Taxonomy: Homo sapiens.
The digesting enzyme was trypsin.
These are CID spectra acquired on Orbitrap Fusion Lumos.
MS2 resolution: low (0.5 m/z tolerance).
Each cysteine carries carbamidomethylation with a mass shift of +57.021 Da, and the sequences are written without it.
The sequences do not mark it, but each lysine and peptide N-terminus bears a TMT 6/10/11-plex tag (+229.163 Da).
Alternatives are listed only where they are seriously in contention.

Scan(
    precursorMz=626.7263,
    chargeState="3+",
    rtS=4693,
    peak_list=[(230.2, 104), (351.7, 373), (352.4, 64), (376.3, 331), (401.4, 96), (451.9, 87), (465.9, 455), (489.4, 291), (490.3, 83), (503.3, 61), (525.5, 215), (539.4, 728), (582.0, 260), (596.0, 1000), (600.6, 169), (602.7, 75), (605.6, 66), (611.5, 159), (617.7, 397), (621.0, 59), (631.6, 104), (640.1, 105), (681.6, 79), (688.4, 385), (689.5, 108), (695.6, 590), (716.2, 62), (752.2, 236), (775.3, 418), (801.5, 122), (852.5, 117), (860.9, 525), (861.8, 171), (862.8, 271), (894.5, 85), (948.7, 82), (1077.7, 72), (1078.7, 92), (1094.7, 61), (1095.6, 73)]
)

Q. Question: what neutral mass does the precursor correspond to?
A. 1877.157 Da; that is (m/z − 1.00728) times 3.

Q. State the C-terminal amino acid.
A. K, that is, lysine.

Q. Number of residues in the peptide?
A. Peptide length = 10 residues.

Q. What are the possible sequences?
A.
#1 KDVEFLAQLK 0.99

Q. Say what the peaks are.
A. b2²⁺ at 351.7, y1 at 376.3, y5²⁺ or b3²⁺ at 401.4, b4²⁺ at 465.9, y2 at 489.4, y2 13C at 490.3, y7²⁺ or b5²⁺ at 539.4, b6²⁺ at 596.0, precursor-H2O³⁺ at 621.0, b7²⁺ at 631.6, y4 at 688.4, y4 13C at 689.5, b8²⁺ at 695.6, b9²⁺ at 752.2, y5 or b3 at 801.5, y6 at 948.7

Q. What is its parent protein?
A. Phosphatidylinositol 5-phosphate 4-kinase type-2 alpha (PIP4K2A, P48426), residues 261 to 270.